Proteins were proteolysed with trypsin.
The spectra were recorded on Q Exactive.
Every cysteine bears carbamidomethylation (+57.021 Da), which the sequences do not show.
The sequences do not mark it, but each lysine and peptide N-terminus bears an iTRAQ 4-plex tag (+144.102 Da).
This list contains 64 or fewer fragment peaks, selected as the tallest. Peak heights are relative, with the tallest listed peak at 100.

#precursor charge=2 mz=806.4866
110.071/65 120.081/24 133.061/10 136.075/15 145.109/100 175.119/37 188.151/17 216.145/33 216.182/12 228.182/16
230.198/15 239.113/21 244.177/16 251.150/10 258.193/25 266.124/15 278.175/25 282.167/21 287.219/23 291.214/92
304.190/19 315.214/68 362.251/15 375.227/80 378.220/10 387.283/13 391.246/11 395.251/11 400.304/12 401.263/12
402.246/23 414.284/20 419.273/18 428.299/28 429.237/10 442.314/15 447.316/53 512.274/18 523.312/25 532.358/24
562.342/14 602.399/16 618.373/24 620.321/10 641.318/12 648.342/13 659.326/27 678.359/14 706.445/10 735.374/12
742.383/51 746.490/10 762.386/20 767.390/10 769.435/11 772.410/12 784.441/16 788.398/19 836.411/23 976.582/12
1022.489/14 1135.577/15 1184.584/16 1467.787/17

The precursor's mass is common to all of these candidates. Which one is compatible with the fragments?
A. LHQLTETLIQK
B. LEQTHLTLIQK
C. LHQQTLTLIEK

Result: A, LHQLTETLIQK.

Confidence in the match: 0.99
Peak identities:
y1 291.214
y2 419.273
y3 532.358
y5 746.490
y7 976.582
b1 258.193
b2 395.251
b3 523.312
y2-H2O 401.263
y2-NH3 402.246
a1 230.198
Imm-H 110.071
intact tag 145.109